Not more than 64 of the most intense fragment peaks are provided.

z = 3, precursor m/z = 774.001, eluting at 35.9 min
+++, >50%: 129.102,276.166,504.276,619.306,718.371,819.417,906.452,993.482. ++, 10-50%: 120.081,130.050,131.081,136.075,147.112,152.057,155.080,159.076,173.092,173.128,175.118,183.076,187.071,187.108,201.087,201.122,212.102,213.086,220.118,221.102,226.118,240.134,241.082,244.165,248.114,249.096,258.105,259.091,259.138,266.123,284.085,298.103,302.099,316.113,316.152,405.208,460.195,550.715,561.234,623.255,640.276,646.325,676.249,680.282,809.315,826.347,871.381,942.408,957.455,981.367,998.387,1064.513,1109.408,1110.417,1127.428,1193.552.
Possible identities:
* QHPNYGEDGEEASSTVDVETR (very strong)
Modified residues: none | Formula: C94H142N28O41 | Calculated monoisotopic mass: 2318.9887 Da | Cleavages seen: 15 of 20 | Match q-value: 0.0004 | Protein match: Sphingolipid long chain base-responsive protein PIL1 (ALT_0710, A0AAN4T750) | Peptide ends: one end was not made by the enzyme | Order not fixed by the main ion series: Q1-H2, P3-Y5, G6-E7, D8-G9
Peak identities: 175.12 is y1 +R, 276.17 is y2 +T, 405.21 is y3 +E, 504.28 is y4 +V, 619.31 is y5 +D, 718.37 is y6 +V, 819.42 is y7 +T, 906.45 is y8 +S, 993.48 is y9 +S, 1064.51 is y10 +A, 1193.55 is y11 +E, 266.12 is b2 +QH, 640.28 is b5 +PNY, 826.35 is b7 +GE, 998.39 is b9 +DG, 1127.43 is b10 +E, 259.14 is y2-NH3, 248.11 is b2-H2O, 249.10 is b2-NH3, 460.20 is b4-NH3, 623.26 is b5-NH3, 680.28 is b6-NH3, 809.32 is b7-NH3, 981.37 is b9-NH3, 1109.41 is b10-H2O, 1110.42 is b10-NH3, 131.08 is int AS-CO, 159.08 is int AS, 173.09 is int EA-CO, 173.13 is int TV-CO, 183.08 is int EA-H2O, 187.07 is int GE, 201.09 is int EA, 201.12 is int TV, 212.10 is int PN, 241.08 is int EE-H2O, 259.09 is int EE, 284.09 is int GED-H2O, 298.10 is int GEE-H2O, 302.10 is int GED, 316.11 is int GEE, 136.08 is immonium Y

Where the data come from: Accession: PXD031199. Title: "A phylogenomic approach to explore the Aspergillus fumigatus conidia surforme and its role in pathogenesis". Experimental condition: material: conidial surface peptides (trypsin shaving); medium: potato dextrose agar. Proteins were digested with trypsin. The instrument was Q Exactive HF.